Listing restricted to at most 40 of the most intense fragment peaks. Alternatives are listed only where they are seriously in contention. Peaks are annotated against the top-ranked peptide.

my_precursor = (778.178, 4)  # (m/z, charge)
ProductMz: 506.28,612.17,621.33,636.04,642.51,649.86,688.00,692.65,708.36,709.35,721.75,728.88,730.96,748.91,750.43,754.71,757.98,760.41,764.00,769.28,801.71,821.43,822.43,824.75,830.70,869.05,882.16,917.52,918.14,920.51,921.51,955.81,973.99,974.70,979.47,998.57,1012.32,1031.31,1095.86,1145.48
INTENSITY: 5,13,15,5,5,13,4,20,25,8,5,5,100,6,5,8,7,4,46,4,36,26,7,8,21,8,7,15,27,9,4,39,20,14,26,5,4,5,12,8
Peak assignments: y4 506.28 | y5 621.33 | b8(2+) 636.04 | b9(2+) 692.65 | y6 708.36 | y6 isotope 709.35 | y7 821.43 | y7 isotope 822.43 | b12(2+) 882.16 | b13(2+) or y23(3+) 917.52 | y8 or y16(2+) 920.51 | y17(2+) 955.81 | b14(2+) 973.99 | b15(2+) 1031.31 | b16(2+) 1095.86 | b17(2+) or y10-H2O 1145.48
Peptide candidates:
1. [TMT6plex]-MLK[TMT6plex]PAEAALYTDALNEVISDFIAR (prob. 0.99)
Mods: a TMT 6/10/11-plex tag on the N-terminus and a TMT 6/10/11-plex tag on K3; Chemical formula: C135[13C]8H231N31[15N]2O41S; Monoisotopic mass: 3108.6935 Da; Bonds covered: 11 of 23; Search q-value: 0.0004; From protein: Sterol 26-hydroxylase, mitochondrial (Cyp27a1, P17178); Protein positions: 167-190; Organism: Rattus norvegicus; Observed mass: 3108.683 Da

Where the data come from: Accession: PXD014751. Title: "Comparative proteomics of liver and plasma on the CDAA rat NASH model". Sample source (organism): Rattus norvegicus. Experimental condition: strain: Han Wistar (RjHan:WI); time: 12 weeks on diet; diet: CDAA and CSAA animals mixed in one TMT plex. Cleaved with trypsin. The instrument was Orbitrap Fusion Lumos, and the fragmentation method was CID. The fragment scans are low resolution (about ±0.5 m/z).